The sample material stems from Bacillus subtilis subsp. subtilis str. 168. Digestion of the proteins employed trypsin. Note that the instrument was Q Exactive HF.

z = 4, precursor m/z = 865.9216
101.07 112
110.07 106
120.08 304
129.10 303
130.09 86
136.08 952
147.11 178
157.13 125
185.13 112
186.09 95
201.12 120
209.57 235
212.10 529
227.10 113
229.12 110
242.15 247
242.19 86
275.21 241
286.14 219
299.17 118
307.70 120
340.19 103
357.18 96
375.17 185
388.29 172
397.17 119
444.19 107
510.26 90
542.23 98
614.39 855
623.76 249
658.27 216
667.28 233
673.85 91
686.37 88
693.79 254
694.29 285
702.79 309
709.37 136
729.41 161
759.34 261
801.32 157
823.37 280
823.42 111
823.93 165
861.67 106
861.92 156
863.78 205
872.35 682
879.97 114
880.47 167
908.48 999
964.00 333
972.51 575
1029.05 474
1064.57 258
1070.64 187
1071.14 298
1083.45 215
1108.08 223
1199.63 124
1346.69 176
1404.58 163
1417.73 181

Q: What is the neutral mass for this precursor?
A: 3459.657 Da, calculated as (m/z − 1.00728) × 4.

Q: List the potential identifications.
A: GSDEQHFAPNYSALQGLDLAFNDQIDPEIKK (0.99)

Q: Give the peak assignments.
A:
908.48: y16(2+)
136.08: immonium Y
614.39: y5
872.35: b8
972.51: y17(2+)
212.10: int PN
1029.05: y18(2+)
964.00: y17-17(2+)
702.79: b13(2+)
120.08: immonium F
129.10: y1-18
694.29: b13-18(2+) M+1
823.37: b15(2+)
759.34: b14(2+)
1064.57: y19(2+)
693.79: b13-18(2+)
623.76: b11(2+)
242.15: int LQ
275.21: y2
667.28: b12(2+)
1108.08: y20(2+)
286.14: int GLD
658.27: b12-18(2+)
1083.45: b10
863.78: y23(3+)
375.17: int PNY
1417.73: y12
147.11: y1
1346.69: y11
388.29: y3
880.47: y15(2+) M+1
823.93: y14(2+) M+1
1404.58: b13
729.41: y6
801.32: b7
861.92: precursor-17(4+) M+1
709.37: y12(2+)
157.13: int AL-28
1199.63: y10
307.70: y5(2+)
201.12: int LD-28
299.17: int LQG
879.97: y15(2+)
227.10: int PE
185.13: int AL
101.07: immonium Q
823.42: y14(2+)
229.12: int LD
110.07: immonium H
861.67: precursor-17(4+)
340.19: int PEI
542.23: b10(2+)
357.18: int DQI
186.09: int QG
673.85: y11(2+)
686.37: y18(3+)
130.09: y1-17
242.19: int IK

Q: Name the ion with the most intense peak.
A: For m/z 908.48, the assignment is y16(2+): the last 16 residues (GLDLAFNDQIDPEIKK), charge 2+.

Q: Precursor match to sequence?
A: Theory gives m/z 865.9218; the error is then -0.3 ppm.